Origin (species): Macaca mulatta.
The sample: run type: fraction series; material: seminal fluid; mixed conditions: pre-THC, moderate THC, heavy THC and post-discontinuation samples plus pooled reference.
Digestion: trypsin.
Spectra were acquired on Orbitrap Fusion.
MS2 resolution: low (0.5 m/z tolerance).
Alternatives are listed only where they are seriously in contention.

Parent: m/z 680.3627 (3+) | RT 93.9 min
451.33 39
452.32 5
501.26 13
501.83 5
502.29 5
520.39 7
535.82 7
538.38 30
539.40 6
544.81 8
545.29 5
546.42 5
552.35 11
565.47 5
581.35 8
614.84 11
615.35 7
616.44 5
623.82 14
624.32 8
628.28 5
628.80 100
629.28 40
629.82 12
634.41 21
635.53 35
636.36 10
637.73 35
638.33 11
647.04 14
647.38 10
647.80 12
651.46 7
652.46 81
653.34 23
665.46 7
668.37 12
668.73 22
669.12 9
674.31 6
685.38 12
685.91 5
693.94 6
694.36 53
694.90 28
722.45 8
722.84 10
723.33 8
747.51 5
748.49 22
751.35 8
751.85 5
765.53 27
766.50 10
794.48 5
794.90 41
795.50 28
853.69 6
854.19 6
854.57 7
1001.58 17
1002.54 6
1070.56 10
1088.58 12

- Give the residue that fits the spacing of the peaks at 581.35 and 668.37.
  The interval measures 87.02 and matches serine (S), residue mass 87.03.

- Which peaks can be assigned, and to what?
  451.33 [y1 +K[TMTpro]], 538.38 [y2 +S], 652.46 [y3 +N], 765.53 [y4 +L], 581.35 [b2 +[TMTpro]-YI], 668.37 [b3 +S], 854.57 [b5 +DA], 1001.58 [b6 +M[Oxidation]], 501.26 [b6++], 1088.58 [b7 +S], 544.81 [b7++], 637.73 [b8++ +W], 694.36 [b9++ +L], 751.35 [b10++ +N], 794.90 [b11++ +S], 634.41 [y3-H2O], 747.51 [y4-H2O], 748.49 [y4-NH3], 1070.56 [b7-H2O], 535.82 [b7-H2O++], 685.38 [b9-H2O++], 628.80 [y8++ or b8-H2O++], 452.32 [y1 iso1], 539.40 [y2 iso1], 653.34 [y3 iso1], 766.50 [y4 iso1], 1002.54 [b6 iso1]

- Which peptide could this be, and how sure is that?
  [TMTpro]-YISDAM[Oxidation]SWLNSK[TMTpro] 0.99

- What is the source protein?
  Heat shock 70 kDa protein 4L (HSPA4L, A0A1D5R641), residues 741 to 752; it is shared, with other genes numbering 1.

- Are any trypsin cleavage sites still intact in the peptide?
  Zero.

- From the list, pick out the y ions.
  y1, y2, y3 and y4.

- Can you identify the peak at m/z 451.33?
  m/z 451.33 is identified as y1, representing the last residue (K), charge 1+.